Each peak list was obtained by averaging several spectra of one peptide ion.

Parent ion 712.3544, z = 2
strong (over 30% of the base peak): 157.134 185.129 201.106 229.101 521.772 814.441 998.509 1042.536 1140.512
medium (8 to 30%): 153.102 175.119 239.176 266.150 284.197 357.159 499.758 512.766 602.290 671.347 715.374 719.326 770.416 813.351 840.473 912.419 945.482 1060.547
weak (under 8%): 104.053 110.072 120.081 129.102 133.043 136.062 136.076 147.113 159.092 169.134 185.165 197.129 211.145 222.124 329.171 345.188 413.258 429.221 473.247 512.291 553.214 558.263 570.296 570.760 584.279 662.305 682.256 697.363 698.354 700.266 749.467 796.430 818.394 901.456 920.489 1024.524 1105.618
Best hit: ALVPMVIEQTS[+79.9663]R
Estimated probability: 70%
Lower-ranked matches: ALVPMVIEQT[+79.9663]SR 25%
The peaks do not settle the modification site.
From protein: ATP-dependent Clp protease proteolytic subunit (clpP, P0A6G7) | Protein positions: 15-26
Peak labels, assuming the first: 104.05 M immonium; 157.13 a2; 169.13 internal VP-CO; 175.12 y1; 185.13 b2; 197.13 internal VP; 201.11 internal PM-CO; 229.10 internal PM; 284.20 b3; 345.19 y3-H3PO4; 473.25 y4-H3PO4; 512.29 b5; 521.77 y9-H3PO4++; 553.21 y4-H2O; 570.30 internal PMVIE; 570.76 y9++; 602.29 y5-H3PO4; 682.26 y5-H2O; 698.35 internal PMVIEQ; 700.27 y5; 715.37 y6-H3PO4; 813.35 y6; 814.44 y7-H3PO4; 912.42 y7; 945.48 y8-H3PO4; 1042.54 y9-H3PO4; 1140.51 y9

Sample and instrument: Organism(s): Escherichia coli. Fragmentation mode: HCD.